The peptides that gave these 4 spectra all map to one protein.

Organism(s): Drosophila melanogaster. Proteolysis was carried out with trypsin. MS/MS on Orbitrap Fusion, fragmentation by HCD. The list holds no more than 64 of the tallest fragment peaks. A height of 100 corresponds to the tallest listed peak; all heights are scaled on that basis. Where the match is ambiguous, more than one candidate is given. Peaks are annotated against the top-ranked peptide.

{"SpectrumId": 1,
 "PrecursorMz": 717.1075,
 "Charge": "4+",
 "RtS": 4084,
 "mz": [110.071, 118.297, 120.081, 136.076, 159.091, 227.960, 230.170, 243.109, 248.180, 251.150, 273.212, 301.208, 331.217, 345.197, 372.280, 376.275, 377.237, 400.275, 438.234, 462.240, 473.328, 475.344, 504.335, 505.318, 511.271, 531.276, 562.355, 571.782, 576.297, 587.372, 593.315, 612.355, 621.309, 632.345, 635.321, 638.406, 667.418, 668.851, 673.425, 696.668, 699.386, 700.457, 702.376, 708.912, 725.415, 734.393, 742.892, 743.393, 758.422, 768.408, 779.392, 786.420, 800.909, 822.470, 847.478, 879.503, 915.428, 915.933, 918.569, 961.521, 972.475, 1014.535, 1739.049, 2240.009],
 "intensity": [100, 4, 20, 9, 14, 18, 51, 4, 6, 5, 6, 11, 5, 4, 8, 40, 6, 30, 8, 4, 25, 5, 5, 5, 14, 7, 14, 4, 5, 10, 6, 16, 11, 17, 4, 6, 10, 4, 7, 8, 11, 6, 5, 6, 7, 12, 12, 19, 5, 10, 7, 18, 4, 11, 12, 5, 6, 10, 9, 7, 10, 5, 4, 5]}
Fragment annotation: y1+ = 376.28; y2+ = 562.36; y3+ = 725.42; y4+ = 822.47; y9++ = 742.89; y12++ = 915.43; b1+ = 301.21; b2+ = 400.28; b4+ = 612.36; b5+ = 699.39; b6+ = 786.42; b7++ = 462.24; b9++ = 576.30; b6-H2O+ = 768.41; a1+ = 273.21; a2+ = 372.28; a6+ = 758.42; internal-HL = 251.15; Imm-H = 110.07; Imm-F = 120.08; Imm-Y = 136.08; Imm-W = 159.09; intact tag = 230.17; y9++ M+1 = 743.39; y12++ M+1 = 915.93
Assignment: [TMT6plex]-AVPDSSHLDDDERTEFPYWK[TMT6plex], 99%

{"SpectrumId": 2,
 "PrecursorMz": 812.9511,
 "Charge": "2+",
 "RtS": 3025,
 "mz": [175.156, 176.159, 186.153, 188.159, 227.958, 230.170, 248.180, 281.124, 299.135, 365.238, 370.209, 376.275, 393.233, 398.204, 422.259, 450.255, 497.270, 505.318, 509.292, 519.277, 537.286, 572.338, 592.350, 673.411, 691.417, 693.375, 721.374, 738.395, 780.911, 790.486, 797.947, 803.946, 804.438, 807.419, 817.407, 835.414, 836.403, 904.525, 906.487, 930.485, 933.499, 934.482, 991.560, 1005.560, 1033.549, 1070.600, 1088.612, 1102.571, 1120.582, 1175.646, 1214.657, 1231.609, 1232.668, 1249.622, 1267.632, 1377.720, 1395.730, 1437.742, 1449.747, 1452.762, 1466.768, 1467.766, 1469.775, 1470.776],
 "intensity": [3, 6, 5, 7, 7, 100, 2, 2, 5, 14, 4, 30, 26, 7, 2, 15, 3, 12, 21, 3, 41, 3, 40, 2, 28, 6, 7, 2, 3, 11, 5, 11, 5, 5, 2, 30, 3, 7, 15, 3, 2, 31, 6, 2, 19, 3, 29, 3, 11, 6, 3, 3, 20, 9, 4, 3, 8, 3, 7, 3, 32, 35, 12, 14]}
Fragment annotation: y1+ = 376.28; y2+ = 505.32; y3+ = 592.35; y4+ = 691.42; y5+ = 790.49; y6+ = 904.53; y7+ = 991.56; y8+ = 1088.61; y9+ = 1175.65; y10+ = 1232.67; b1+ = 393.23; b2+ = 450.26; b3+ = 537.29; b5+ = 721.37; b6+ = 835.41; b7+ = 934.48; b8+ = 1033.55; b9+ = 1120.58; b10+ = 1249.62; y4-H2O+ = 673.41; y8-H2O+ = 1070.60; y10-H2O+ = 1214.66; b3-H2O+ = 519.28; b6-H2O+ = 817.41; b9-H2O+ = 1102.57; b10-H2O+ = 1231.61; a1+ = 365.24; a2+ = 422.26; a3+ = 509.29; a5+ = 693.38; a6+ = 807.42; a7+ = 906.49; a8+ = 1005.56; precursor-H2O++ = 803.95; precursor-NH3++ = 804.44; internal-PSN-H2O = 281.12; internal-PSN = 299.14; internal-PSNV = 398.20; internal-PSNVV = 497.27; intact tag = 230.17
Assignment: [TMT6plex]-YGSPSNVVSEK[TMT6plex], 99%

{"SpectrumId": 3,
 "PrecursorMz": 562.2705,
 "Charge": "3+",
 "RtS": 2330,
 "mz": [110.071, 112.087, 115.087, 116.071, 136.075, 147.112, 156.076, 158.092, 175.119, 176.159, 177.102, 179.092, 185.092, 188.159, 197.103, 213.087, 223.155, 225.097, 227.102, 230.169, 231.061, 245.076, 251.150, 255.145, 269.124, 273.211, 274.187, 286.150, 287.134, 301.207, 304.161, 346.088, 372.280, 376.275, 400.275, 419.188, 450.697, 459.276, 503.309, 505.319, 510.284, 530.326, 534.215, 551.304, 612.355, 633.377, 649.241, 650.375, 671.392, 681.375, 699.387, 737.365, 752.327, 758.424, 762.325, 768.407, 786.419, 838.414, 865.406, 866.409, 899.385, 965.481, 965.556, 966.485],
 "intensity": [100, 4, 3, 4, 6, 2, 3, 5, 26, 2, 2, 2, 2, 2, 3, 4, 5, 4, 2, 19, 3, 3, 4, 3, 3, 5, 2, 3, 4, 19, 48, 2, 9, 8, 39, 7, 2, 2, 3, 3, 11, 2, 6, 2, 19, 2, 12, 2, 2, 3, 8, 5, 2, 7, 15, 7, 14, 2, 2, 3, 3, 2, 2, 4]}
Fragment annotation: y1+ = 175.12; y2+ = 304.16; y3+ = 419.19; y4+ = 534.22; y5+ = 649.24; y6+ = 762.33; y7+ = 899.39; b1+ = 301.21; b2+ = 400.28; b4+ = 612.36; b5+ = 699.39; b6+ = 786.42; y1-NH3+ = 158.09; y2-H2O+ = 286.15; y2-NH3+ = 287.13; b5-H2O+ = 681.38; b6-H2O+ = 768.41; a1+ = 273.21; a2+ = 372.28; a5+ = 671.39; a6+ = 758.42; internal-PD-CO = 185.09; internal-SH-CO = 197.10; internal-PD = 213.09; internal-HL-CO = 223.16; internal-SH = 225.10; internal-DD = 231.06; internal-DE = 245.08; internal-HL = 251.15; internal-DDD = 346.09; Imm-H = 110.07; Imm-R-NH3 = 112.09; intact tag = 230.17
Assignment: [TMT6plex]-AVPDSSHLDDDER, 99%

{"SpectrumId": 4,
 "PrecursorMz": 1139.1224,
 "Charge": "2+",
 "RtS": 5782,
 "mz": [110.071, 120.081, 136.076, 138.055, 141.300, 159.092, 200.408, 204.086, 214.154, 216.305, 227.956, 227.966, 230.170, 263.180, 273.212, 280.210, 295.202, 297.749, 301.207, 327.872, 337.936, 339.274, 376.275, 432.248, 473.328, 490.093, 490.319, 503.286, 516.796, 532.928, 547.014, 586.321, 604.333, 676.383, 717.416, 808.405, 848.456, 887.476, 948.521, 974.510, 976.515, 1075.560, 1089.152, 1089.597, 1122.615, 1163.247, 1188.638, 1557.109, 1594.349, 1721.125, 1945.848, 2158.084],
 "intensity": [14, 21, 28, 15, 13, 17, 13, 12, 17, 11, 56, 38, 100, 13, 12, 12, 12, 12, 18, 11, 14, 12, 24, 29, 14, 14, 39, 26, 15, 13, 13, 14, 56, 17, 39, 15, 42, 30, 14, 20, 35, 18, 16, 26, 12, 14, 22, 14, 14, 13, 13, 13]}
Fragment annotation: y1+ = 376.28; y2+ = 490.32; y4+ = 676.38; y6+ = 887.48; y7+ = 974.51; y8+ = 1075.56; y9+ = 1188.64; b1+ = 301.21; b2+ = 432.25; b3+ = 503.29; b4+ = 604.33; b5+ = 717.42; b6+ = 848.46; b7+ = 976.52; b8+ = 1089.60; b4-H2O+ = 586.32; a1+ = 273.21; a7+ = 948.52; intact tag = 230.17
Assignment: [TMT6plex]-AMATIMQIITSPNADNK[TMT6plex], 99%

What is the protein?
GH01576p (msk, Q86NK4).

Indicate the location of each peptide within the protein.
AVPDSSHLDDDER (241-253), AVPDSSHLDDDERTEFPYWK (241-260), YGSPSNVVSEK (276-286), AMATIMQIITSPNADNK (413-429).

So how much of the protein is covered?
Of 1049 residues, they cover 48 (5%).